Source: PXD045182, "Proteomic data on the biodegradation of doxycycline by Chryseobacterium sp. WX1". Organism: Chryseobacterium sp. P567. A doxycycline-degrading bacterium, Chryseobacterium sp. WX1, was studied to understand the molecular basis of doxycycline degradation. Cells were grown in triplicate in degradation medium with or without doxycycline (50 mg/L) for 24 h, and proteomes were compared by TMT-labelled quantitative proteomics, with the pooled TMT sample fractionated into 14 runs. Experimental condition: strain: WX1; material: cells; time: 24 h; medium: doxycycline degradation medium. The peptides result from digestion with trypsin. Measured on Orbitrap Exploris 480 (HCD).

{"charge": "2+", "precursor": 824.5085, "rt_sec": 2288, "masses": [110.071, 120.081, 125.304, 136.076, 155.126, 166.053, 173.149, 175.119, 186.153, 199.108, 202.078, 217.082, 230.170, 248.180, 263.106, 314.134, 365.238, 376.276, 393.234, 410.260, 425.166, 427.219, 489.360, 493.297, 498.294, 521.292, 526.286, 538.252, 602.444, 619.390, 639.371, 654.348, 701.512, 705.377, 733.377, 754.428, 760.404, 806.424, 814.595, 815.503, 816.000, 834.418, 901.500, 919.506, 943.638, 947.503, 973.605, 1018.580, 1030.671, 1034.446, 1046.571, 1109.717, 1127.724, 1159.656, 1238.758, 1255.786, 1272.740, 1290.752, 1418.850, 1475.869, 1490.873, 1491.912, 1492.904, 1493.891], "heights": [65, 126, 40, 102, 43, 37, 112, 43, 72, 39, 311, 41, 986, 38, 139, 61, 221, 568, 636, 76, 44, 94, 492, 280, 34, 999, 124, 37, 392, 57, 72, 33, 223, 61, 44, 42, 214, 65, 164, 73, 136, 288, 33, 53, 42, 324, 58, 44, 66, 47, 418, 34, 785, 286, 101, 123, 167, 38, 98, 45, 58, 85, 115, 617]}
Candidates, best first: {"[TMT6plex]-YQPSELVILK[TMT6plex]": "99%"}
Elemental formula: C72[13C]8H132N14[15N]2O20; Neutral mass: 1647.002 Da
Interpreted peaks: 136.076 immonium Y, 217.082 int. SE, 230.170 cleaved tag, 314.134 int. PSE, 365.238 a1, 376.276 y1, 393.234 b1, 427.219 int. PSEL, 489.360 y2, 493.297 a2, 521.292 b2, 526.286 int. PSELV, 602.444 y3, 619.390 y9-18^2, 639.371 int. PSELVI, 701.512 y4, 705.377 b4, 806.424 a5, 814.595 y5, 815.503 prec-18^2, 816.000 prec-17^2, 834.418 b5, 919.506 a6, 943.638 y6, 947.503 b6, 1018.580 a7, 1030.671 y7, 1046.571 b7, 1109.717 y8-18, 1127.724 y8, 1159.656 b8, 1238.758 y9-17, 1255.786 y9, 1272.740 b9